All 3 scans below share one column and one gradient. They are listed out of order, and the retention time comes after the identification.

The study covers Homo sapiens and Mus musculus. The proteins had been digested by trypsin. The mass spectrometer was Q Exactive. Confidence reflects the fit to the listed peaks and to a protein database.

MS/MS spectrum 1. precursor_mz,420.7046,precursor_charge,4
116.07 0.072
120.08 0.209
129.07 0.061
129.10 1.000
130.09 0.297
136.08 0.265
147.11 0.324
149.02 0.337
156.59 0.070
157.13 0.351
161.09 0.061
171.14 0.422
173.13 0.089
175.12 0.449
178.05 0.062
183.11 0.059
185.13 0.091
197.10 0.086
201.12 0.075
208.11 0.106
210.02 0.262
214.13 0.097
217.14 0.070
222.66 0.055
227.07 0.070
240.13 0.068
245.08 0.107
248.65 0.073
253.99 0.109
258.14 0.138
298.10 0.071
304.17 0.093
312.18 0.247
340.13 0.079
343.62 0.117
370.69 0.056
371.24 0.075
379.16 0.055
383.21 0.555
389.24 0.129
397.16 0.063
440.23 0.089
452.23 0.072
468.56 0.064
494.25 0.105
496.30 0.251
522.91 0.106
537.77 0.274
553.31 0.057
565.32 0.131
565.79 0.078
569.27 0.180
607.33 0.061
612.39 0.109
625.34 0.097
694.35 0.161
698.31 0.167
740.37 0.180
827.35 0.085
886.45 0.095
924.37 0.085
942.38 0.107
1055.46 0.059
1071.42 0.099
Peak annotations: 175.12 y1 +R | 312.18 y2 +H | 156.59 y2++ | 383.21 y3 +A | 496.30 y4 +L | 248.65 y4++ | 625.34 y5 +E | 740.37 y6 +D | 370.69 y6++ | 522.91 y13+++ | 553.31 b5 | 1055.46 b9 | 607.33 y5-H2O | 304.17 y5-H2O++ | 440.23 internal GRPE
Peptide call: LGRPEEEEDELAHR
ID confidence: firm
RT: 57.5 min

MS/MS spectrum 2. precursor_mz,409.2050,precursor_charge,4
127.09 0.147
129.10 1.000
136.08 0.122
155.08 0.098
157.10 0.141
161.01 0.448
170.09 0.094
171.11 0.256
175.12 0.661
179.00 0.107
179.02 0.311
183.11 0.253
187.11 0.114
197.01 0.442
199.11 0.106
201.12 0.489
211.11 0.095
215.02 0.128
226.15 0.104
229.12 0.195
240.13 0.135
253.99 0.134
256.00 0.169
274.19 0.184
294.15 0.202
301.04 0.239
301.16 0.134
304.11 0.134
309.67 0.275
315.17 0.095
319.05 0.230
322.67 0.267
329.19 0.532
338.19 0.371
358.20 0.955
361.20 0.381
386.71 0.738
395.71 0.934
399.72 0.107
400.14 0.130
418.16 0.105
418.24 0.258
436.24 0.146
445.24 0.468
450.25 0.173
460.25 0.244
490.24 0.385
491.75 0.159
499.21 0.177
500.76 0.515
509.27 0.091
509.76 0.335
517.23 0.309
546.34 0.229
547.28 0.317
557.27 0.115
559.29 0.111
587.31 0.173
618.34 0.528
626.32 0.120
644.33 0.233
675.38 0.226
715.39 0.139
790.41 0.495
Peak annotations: 175.12 y1 +R | 418.24 y3 +KD | 546.34 y4 +K | 675.38 y5 +E | 338.19 y5++ | 790.41 y6 +N(deam) | 395.71 y6++ | 445.24 y7++ +V | 509.76 y8++ +E | 559.29 y9++ +V | 157.10 b2 +VG | 315.17 b4 +GT | 517.23 b6 +SD | 329.19 y5-H2O++ | 436.24 y7-H2O++ | 500.76 y8-H2O++ | 499.21 b6-H2O | 129.10 a2 | 201.12 internal VE-CO | 211.11 internal VE-H2O | 229.12 internal VE | 304.11 internal TSD
Peptide call: VGGTSDVEVN(deam)EKKDR
ID confidence: firm
RT: 36.3 min

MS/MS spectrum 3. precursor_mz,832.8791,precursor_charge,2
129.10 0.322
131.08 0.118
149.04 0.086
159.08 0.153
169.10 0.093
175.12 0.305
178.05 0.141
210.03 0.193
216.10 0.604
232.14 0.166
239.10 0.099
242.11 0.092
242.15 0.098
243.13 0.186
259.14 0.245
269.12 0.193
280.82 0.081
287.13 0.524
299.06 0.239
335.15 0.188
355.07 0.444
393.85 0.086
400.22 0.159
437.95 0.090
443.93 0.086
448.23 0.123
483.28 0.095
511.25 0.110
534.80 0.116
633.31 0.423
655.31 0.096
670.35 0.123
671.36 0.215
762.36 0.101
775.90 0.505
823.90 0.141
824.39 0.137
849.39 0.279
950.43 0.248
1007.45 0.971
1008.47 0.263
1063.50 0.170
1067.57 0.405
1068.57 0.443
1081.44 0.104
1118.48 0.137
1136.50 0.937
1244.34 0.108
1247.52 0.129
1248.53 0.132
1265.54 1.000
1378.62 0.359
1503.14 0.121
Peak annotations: 175.12 y1 +R | 232.14 y2 +G | 335.15 y3 +C | 448.23 y4 +L | 633.31 y6 +GQ | 762.36 y7 +E | 849.39 y8 +S | 950.43 y9 +T | 1007.45 y10 +G | 1136.50 y11 +E | 1265.54 y12 +E | 1378.62 y13 +L | 159.08 b2 +SA | 216.10 b3 +G | 287.13 b4 +A | 400.22 b5 +L | 1118.48 y11-H2O | 1247.52 y12-H2O | 269.12 b4-H2O | 511.25 b6-H2O | 131.08 a2 | 259.14 a4 | 242.15 internal QL | 243.13 internal LE
Peptide call: SAGALEEGTSEGQLCGR
ID confidence: firm
RT: 76.5 min